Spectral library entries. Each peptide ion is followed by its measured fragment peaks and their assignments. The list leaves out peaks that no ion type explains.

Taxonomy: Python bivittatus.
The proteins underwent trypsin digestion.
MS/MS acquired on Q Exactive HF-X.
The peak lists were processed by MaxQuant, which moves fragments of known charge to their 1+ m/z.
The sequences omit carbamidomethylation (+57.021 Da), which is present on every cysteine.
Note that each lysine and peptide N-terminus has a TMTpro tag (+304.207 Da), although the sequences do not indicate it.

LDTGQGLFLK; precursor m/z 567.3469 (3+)
120.0811 45 imm F
186.0874 7 int(GQ)
233.1649 10 int(LF-CO)
261.1600 3 int(LF)
305.2145 9 cleaved tag
390.3039 3 a1
418.2987 12 b1
451.3200 76 y1
533.3256 23 b2
564.4044 50 y2
616.3621 11 b3-H2O
634.3733 20 b3
673.3840 22 b4-H2O
691.3938 19 b4
711.4725 34 y3
791.4583 3 a5
801.4442 5 b5-H2O
819.4536 14 b5
848.4793 2 a6
858.4602 6 b6-H2O
859.4477 5 b6-NH3
876.4745 100 b6
961.5624 2 a7
989.5579 6 b7
Match confidence: 0.99

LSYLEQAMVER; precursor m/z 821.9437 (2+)
112.0872 2 imm R-NH3
136.0757 3 imm Y
175.1189 20 y1
305.2142 11 cleaved tag
390.3035 10 a1
418.2984 25 b1
505.3303 5 b2
534.2703 2 y4
605.3076 3 y5
668.3938 7 b3
733.3659 12 y6
781.4774 12 b4
862.4073 4 y7
910.5206 12 b5
975.4935 5 y8
1038.5793 5 b6
1109.6156 12 b7
1138.5557 6 y9
1225.5876 20 y10
1240.6573 4 b8
1642.8777 100 precursor
Match confidence: 0.99